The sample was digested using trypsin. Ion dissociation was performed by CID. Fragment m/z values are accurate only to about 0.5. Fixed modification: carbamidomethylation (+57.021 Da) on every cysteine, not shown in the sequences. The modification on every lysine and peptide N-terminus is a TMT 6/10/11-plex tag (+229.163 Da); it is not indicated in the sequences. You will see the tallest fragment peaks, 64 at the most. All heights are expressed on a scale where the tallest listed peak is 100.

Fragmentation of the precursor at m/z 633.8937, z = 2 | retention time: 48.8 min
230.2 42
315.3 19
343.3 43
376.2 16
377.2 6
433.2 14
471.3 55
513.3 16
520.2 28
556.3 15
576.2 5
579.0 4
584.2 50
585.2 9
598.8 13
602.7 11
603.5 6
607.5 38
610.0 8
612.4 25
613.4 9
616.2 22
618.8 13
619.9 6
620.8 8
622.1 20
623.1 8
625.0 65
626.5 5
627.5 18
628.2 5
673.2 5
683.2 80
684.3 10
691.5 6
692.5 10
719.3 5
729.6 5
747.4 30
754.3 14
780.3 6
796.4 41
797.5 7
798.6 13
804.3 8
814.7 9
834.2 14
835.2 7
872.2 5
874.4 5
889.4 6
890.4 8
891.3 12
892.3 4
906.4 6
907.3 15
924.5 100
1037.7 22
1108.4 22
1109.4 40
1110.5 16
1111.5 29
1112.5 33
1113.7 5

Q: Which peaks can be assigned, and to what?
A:
924.5,y6
683.2,y4
625.0,parent-H2O²⁺
471.3,b2
584.2,b3
343.3,b1
796.4,y5
747.4,b4
520.2,y3
315.3,a1
376.2,y1
556.3,a3
433.2,y2
834.2,b5
891.3,b6
684.3,y4 iso1
585.2,b3 iso1
797.5,y5 iso1
835.2,b5 iso1
906.4,y6-H2O
377.2,y1 iso1
729.6,b4-H2O
719.3,a4
874.4,b6-NH3
892.3,b6 iso1

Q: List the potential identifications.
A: IQIYSGK
How sure: almost certain, 99%
Could also be: -